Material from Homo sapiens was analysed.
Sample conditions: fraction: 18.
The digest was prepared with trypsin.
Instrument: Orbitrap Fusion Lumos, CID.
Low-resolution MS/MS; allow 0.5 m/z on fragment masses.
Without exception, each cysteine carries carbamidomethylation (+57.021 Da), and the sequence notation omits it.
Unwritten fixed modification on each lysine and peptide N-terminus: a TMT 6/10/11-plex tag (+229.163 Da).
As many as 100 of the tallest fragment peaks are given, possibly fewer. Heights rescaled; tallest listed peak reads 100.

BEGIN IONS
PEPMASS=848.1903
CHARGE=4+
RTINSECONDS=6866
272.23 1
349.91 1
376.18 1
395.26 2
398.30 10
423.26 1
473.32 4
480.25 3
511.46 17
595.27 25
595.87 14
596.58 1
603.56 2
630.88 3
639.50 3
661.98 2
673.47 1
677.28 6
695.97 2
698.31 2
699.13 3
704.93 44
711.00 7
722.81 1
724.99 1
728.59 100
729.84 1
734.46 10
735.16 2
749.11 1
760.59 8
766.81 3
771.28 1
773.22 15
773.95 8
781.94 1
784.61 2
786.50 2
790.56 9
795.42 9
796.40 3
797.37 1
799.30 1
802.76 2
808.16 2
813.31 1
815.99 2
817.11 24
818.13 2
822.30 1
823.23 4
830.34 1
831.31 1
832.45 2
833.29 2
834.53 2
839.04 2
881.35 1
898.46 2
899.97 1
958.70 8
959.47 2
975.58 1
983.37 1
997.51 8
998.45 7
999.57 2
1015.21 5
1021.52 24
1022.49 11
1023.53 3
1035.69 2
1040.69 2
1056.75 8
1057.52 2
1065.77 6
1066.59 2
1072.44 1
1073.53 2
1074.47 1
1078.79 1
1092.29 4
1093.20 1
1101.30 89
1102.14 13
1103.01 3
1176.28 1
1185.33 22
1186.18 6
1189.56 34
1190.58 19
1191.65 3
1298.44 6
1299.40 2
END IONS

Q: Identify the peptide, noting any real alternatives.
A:
  RETLFTLDDQALGPELTAPAPEPPAEEPR (very strong)

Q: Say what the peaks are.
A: 698.31 [y6]; 795.42 [y7]; 398.30 [y7^2+]; 1021.52 [y9]; 511.46 [y9^2+]; 1189.56 [y11]; 595.27 [y11^2+]; 630.88 [y12^2+]; 1035.69 [y20^2+]; 760.59 [b11^2+]; 817.11 [b12^2+]; 958.70 [b15^2+]; 1015.21 [b16^2+]; 1065.77 [b17^2+]; 1101.30 [b18^2+]; 1185.33 [b20^2+]; 1298.44 [b22^2+]; 796.40 [y7 M+1]; 1022.49 [y9 M+1]; 1190.58 [y11 M+1]

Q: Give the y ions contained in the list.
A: y6, y7, y9, y11, y12 and y20.

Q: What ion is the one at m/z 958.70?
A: The ion b15^2+ accounts for m/z 958.70: the first 15 residues (RETLFTLDDQALGPE), charge 2+.

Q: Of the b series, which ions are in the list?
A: b11, b12, b15, b16, b17, b18, b20 and b22.